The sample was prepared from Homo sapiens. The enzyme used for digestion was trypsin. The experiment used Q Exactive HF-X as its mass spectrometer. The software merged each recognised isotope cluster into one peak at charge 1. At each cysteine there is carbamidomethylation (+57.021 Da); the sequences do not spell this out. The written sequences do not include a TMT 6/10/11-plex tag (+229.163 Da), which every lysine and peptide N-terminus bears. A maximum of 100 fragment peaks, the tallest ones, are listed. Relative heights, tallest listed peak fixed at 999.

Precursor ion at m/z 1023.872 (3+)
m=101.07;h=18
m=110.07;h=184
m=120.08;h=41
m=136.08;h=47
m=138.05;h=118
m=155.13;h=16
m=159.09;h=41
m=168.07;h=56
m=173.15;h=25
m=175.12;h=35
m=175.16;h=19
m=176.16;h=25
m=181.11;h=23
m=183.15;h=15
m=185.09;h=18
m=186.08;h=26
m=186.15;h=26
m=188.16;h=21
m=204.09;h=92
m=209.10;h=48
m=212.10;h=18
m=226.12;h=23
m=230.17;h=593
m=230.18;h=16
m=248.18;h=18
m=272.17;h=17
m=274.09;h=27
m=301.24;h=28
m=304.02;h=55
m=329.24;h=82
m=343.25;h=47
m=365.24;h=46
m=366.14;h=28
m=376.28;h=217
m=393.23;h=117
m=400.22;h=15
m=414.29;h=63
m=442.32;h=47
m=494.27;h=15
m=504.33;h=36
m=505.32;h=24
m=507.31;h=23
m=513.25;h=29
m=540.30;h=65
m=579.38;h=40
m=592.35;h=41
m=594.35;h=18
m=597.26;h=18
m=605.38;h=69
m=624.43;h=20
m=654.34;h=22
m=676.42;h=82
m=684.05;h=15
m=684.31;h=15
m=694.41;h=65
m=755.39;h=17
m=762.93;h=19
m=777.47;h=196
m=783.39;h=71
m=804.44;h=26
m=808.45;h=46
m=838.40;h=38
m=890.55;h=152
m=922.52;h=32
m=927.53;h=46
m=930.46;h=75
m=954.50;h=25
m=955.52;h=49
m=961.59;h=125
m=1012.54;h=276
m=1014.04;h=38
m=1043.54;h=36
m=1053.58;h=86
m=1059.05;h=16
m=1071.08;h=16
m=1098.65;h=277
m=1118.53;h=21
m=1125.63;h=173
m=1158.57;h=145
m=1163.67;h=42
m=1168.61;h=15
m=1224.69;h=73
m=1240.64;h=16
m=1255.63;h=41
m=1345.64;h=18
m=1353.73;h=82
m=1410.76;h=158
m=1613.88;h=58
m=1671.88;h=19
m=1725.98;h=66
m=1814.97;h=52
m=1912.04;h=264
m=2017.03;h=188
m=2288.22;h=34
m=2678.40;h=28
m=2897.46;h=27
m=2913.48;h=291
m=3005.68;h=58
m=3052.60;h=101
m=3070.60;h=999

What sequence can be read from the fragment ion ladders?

The precursor at m/z 1023.872, charge 3+, has a neutral mass of 3068.594 Da.

Stepping through the y ions from the C-terminus, beginning from water plus a proton (19.018):
y1 376.28: +357.26 = K(+229.16)
y2 505.32: +129.04 = E
y3 592.35: +87.03 = S
y? 954.50: +362.15 = a gap that this step does not resolve
y? 1053.58: +99.08 = V
y? 1168.61: +115.03 = D
y? 1255.63: +87.02 = S
y? 1725.98: +470.35 = a mass that would fit K(+229.16) + L/I
y? 1912.04: +186.06 = a mass that would fit W, or A + D, or E + G
From: last y ion; to: whole peptide (MH+); difference: 1157.56 = a gap that this step does not resolve

b ions, from the N-terminus, starting at a proton (1.007):
b1 393.23: +392.22 = Y with the terminal +229.16
b2 540.30: +147.07 = F
b3 654.34: +114.04 = N
b4 783.39: +129.05 = E
b5 930.46: +147.07 = F
b6 1043.54: +113.08 = L/I
b7 1158.57: +115.03 = D
b? 1814.97: +656.40 = a gap that this step does not resolve
b? 2017.03: +202.06 = a mass that would fit A + M, or D + S

These singly charged ions give only part of the sequence: YFNEFLD<gap 186.06><gap 470.35>SDV<gap 362.15>SEK. I and L are not distinguished.

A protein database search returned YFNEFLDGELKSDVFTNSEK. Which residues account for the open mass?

- GE: calculated 186.064, observed 186.06
- LK(tmt): calculated 470.342, observed 470.35
- FTN: calculated 362.159, observed 362.15
Total: 3068.595 Da calculated, 3068.594 Da from the precursor.

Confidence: 99%
Fragment annotation: 230.17 whole tag, 1912.04 y13, 376.28 y1, 2017.03 b13, 1158.57 b7, 393.23 b1, 1053.58 y7, 930.46 b5, 783.39 b4, 1725.98 y11, 540.30 b2, 1814.97 b11, 136.08 immonium Y, 365.24 a1, 592.35 y3, 1255.63 y9, 120.08 immonium F, 1014.04 y14^2+, 1043.54 b6, 954.50 y6, 505.32 y2, 654.34 b3, 755.39 a4, 1168.61 y8